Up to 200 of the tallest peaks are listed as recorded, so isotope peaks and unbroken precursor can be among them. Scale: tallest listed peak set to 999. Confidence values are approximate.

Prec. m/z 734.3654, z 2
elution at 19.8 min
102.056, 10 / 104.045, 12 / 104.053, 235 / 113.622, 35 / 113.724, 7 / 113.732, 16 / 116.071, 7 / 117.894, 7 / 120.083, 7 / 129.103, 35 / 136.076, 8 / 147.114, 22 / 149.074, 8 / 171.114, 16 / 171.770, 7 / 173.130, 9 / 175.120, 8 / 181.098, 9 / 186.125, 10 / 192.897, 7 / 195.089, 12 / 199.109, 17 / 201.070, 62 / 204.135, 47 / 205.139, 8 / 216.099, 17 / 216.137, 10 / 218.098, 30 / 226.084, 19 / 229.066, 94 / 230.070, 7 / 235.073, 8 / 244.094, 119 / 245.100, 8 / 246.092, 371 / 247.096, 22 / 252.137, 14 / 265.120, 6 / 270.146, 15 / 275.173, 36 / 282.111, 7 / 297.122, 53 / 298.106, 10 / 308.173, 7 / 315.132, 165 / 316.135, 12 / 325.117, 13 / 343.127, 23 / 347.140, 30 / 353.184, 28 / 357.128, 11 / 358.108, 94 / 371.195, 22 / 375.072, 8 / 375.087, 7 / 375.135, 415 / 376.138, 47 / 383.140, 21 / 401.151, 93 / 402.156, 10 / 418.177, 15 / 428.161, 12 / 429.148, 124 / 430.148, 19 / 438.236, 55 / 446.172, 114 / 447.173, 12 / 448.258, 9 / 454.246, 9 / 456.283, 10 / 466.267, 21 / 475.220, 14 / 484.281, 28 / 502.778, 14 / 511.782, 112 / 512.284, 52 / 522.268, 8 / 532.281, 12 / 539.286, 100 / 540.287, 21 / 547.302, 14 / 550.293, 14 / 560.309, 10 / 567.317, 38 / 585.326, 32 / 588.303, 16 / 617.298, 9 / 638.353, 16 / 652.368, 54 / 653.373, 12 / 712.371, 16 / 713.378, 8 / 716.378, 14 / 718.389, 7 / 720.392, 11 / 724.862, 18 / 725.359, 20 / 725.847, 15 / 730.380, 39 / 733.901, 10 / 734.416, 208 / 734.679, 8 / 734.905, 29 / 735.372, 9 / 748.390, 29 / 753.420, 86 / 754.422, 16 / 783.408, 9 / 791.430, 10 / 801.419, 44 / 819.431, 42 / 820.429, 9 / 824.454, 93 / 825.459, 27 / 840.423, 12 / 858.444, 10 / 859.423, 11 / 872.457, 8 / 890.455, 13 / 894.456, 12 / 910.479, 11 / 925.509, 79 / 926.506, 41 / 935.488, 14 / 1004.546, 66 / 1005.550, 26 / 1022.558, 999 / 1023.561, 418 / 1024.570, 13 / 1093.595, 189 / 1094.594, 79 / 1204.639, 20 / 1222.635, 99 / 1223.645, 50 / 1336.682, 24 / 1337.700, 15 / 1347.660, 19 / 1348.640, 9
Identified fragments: y1 at 147.114, y2 at 204.135, y3 at 275.173, y4 at 438.236, y5 at 539.286, y6 at 652.368, y7 at 753.420, y8 at 824.454, y9 at 925.509, y10 at 1022.558, y10 2+ at 511.782, y11 at 1093.595, y11 2+ at 547.302, y12 at 1222.635, y13 at 1336.682, b2 at 246.092, b3 at 375.135, b4 at 446.172, y1-H2O at 129.103, y2-H2O at 186.125, y9-H2O 2+ at 454.246, y10-H2O at 1004.546, y10-H2O 2+ at 502.778, b2-NH3 at 229.066, b3-H2O at 357.128, b3-NH3 at 358.108, b4-H2O at 428.161, b4-NH3 at 429.148, a2 at 218.098, a3 at 347.140, a4 at 418.177, prec-H2O 2+ at 725.359, prec-NH3 2+ at 725.847, int. PT-CO at 171.114, int. PT-H2O at 181.098, int. PT at 199.109, int. NE-CO at 216.099, int. NE-H2O at 226.084, int. NE at 244.094, int. APT-H2O at 252.137, int. TY at 265.120, int. APT at 270.146, int. NEA-H2O at 297.122, int. NEA at 315.132, int. PTAT at 371.195, int. PTATL at 484.281, int. PTATLT at 585.326, immonium E at 102.056, immonium M at 104.053, immonium Y at 136.076, y2 M+1 at 205.139, b2-NH3 M+1 at 230.070, int. NE M+1 at 245.100, b2 M+1 at 247.096, int. NEA M+1 at 316.135, b3 M+1 at 376.138, b4-NH3 M+1 at 430.148, b4 M+1 at 447.173, y10 2+ M+1 at 512.284, y5 M+1 at 540.287, y6 M+1 at 653.373, y7 M+1 at 754.422, y8 M+1 at 825.459, y9 M+1 at 926.506, y10-H2O M+1 at 1005.550, y10 M+1 at 1023.561, y10 M+2 at 1024.570, y11 M+1 at 1094.594, y12 M+1 at 1223.645
Putative peptide: MNEAPTATLTYAGK (secure, 99%)
Calculated mass: 1466.7075 Da
Intensity explained: 80%
Backbone bonds with an ion: 13 of 13
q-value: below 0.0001
Source protein: Citrate synthase (gltA, A0A4P6HN22)
Position in protein: 1-14
Neutral mass: 1466.716 Da
Order not shown by the fragments: none

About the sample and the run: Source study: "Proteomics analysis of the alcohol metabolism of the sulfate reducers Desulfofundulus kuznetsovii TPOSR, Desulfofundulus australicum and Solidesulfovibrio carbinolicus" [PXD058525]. Mid-exponential cells pelleted, sonicated, reduced (DTT), urea-denatured, acrylamide-alkylated, protein aggregation capture on magnetic beads, on-bead trypsin digestion, C8 cleanup; label-free nLC-MS/MS on Orbitrap Exploris 480. Proteins were proteolysed with trypsin. Instrument: Orbitrap Exploris 480; fragmentation: HCD.